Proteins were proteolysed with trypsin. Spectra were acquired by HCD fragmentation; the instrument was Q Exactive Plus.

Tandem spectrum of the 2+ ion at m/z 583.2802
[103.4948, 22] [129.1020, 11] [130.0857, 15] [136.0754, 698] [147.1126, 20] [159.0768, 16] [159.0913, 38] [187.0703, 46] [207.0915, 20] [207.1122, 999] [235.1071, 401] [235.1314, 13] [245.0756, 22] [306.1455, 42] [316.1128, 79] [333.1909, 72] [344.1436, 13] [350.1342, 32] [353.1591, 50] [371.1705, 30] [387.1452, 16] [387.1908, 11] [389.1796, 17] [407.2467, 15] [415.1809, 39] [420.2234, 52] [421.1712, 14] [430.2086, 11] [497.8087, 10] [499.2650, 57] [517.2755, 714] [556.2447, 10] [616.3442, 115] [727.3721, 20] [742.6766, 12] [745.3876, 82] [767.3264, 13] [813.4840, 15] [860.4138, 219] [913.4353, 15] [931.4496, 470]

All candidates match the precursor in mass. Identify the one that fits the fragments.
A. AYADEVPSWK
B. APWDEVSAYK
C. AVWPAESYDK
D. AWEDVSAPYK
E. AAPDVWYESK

AYADEVPSWK, listed as A. How many b and y ions does each candidate match? 11 for A, 1 for B, 1 for C, 1 for D and 1 for E.

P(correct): 0.99
Peak assignments: 207.11 (a2), 517.28 (y4), 136.08 (immonium Y), 931.45 (y8), 235.11 (b2), 860.41 (y7), 616.34 (y5), 745.39 (y6), 316.11 (internal ADE), 333.19 (y2), 499.27 (y4-H2O), 420.22 (y3), 353.16 (internal PSW-H2O), 187.07 (internal AD), 306.15 (b3), 415.18 (internal ADEV), 159.09 (immonium W), 350.13 (internal YAD), 371.17 (internal PSW), 245.08 (internal DE), 727.37 (y6-H2O), 147.11 (y1), 159.08 (internal AD-CO), 913.44 (y8-H2O), 130.09 (y1-NH3), 421.17 (b4), 344.14 (internal DEV), 129.10 (y1-H2O)